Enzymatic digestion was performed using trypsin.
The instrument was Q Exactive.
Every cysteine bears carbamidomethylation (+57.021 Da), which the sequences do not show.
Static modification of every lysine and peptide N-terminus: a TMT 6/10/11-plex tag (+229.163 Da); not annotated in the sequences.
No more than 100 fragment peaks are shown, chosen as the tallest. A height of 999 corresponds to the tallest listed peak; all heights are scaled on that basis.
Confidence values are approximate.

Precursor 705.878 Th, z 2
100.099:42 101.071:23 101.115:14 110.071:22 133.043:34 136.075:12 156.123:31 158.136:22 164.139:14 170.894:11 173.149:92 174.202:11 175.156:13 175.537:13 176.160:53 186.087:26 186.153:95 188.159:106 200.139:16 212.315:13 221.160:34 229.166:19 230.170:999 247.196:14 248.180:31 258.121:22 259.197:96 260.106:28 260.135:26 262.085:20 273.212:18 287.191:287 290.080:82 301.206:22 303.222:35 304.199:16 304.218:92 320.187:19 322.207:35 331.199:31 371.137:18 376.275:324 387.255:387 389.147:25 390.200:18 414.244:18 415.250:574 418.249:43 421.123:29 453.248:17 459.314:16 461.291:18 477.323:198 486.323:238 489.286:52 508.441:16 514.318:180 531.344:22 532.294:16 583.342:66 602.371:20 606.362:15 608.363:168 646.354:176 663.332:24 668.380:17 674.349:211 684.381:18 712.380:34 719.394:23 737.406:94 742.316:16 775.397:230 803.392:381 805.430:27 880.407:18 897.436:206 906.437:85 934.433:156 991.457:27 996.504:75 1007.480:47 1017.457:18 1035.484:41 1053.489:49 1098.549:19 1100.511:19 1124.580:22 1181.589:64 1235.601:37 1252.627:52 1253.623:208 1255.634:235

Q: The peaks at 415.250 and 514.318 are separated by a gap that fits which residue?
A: The observed gap, 99.068, agrees with the residue mass of valine (V), 99.068.

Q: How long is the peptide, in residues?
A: 8 residues in total.

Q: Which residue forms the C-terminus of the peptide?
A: Lysine, i.e. K.

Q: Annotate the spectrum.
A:
376.275  y1
477.323  y2
608.363  y3
737.406  y4
897.436  y5
996.504  y6
287.191  b1
415.250  b2
514.318  b3
674.349  b4
803.392  b5
934.433  b6
1035.484  b7
459.314  y2-18
719.394  y4-18
880.407  y5-17
259.197  a1
387.255  a2
486.323  a3
646.354  a4
775.397  a5
906.437  a6
1007.480  a7
260.106  int. VC
262.085  int. CE-28
290.080  int. CE
371.137  int. VCE-18
389.147  int. VCE
421.123  int. CEM
101.071  Imm-Q
133.043  Imm-C(cam)
230.170  whole tag

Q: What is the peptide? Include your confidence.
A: GQVCEMTK [99%]

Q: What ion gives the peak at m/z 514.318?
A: The m/z 514.318 peak is b3, meaning the first 3 residues (GQV), charge 1+.

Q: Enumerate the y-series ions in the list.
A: y1, y2, y3, y4, y5 and y6.

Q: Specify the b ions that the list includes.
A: b1, b2, b3, b4, b5, b6 and b7.

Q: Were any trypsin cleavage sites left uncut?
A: No missed sites.